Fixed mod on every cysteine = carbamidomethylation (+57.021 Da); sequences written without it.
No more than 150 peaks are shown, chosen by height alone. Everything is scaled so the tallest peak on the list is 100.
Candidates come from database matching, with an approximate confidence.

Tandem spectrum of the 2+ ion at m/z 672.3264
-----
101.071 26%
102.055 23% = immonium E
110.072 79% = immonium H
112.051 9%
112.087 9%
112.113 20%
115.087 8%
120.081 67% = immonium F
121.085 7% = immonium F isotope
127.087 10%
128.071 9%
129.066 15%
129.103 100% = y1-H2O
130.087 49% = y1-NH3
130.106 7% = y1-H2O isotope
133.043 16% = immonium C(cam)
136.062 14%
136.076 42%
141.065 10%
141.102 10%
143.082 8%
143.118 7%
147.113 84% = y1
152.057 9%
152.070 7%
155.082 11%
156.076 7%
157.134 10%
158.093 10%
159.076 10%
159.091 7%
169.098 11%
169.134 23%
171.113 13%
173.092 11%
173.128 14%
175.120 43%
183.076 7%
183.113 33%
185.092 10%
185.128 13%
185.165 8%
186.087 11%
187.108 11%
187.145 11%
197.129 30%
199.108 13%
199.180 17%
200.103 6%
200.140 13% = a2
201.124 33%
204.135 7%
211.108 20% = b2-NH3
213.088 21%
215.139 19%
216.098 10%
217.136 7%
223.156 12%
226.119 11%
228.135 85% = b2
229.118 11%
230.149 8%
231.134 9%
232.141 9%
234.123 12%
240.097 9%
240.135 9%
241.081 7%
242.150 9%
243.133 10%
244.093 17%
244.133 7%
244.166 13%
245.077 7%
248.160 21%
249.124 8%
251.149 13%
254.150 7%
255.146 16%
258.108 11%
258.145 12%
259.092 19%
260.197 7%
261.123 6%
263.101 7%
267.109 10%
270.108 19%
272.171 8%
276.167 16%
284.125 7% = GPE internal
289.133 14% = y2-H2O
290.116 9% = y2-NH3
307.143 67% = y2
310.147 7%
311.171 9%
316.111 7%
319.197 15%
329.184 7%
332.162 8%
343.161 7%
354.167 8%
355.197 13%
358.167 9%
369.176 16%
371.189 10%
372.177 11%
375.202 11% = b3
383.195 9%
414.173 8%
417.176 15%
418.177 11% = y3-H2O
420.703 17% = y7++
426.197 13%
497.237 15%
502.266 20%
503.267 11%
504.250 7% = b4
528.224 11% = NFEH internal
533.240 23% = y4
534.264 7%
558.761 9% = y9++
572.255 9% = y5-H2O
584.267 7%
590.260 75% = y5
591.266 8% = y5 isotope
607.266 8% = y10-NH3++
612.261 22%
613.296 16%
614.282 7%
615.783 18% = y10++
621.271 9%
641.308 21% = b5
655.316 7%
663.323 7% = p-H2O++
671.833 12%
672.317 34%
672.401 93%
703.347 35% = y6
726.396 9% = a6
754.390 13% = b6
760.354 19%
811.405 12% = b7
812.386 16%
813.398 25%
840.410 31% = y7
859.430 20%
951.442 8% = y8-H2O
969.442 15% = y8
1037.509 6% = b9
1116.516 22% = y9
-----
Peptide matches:
1. LNFEHLGPECK: very high
Modifications: only the fixed ones
Molecular formula: C59H90N16O18S
Calculated monoisotopic mass: 1342.6340 Da
Error: +3.2 ppm
Explained intensity: 41%
Bonds covered: 9 of 10
Taxon: Caenorhabditis elegans
Measured neutral mass: 1342.638 Da
Order not fixed by the main ion series: P8-E9

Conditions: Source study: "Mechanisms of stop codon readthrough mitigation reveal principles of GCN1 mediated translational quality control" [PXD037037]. Species in the dataset: Caenorhabditis elegans and Homo sapiens. The sample was digested using trypsin. Spectra were recorded on Q Exactive HF using HCD fragmentation.